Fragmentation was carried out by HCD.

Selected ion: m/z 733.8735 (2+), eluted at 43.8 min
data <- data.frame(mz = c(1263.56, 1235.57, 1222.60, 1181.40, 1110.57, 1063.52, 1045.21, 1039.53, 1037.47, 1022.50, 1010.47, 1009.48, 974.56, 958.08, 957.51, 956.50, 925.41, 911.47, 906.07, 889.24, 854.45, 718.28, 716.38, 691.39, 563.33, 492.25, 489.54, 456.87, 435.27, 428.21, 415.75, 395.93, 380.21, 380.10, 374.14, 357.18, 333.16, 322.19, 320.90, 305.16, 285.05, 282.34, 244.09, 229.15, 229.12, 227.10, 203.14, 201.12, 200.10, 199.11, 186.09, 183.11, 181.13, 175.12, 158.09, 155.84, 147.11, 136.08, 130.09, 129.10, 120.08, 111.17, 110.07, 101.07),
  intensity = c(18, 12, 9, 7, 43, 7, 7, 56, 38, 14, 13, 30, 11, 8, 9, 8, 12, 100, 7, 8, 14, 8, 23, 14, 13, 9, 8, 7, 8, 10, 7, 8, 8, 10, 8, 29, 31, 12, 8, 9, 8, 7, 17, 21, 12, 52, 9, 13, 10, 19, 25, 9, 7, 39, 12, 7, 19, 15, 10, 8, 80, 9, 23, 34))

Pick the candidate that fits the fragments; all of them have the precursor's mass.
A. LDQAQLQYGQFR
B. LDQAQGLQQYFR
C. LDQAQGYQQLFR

Option C.

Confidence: 99%
Interpreted peaks:
175.12	y1
322.19	y2
435.27	y3
563.33	y4
691.39	y5
854.45	y6
911.47	y7
1039.53	y8
1110.57	y9
229.12	b2
357.18	b3
428.21	b4
158.09	y1-NH3
305.16	y2-NH3
1022.50	y8-NH3
201.12	a2
186.09	int QG
200.10	int QA
244.09	int DQ
101.07	imm Q
120.08	imm F
136.08	imm Y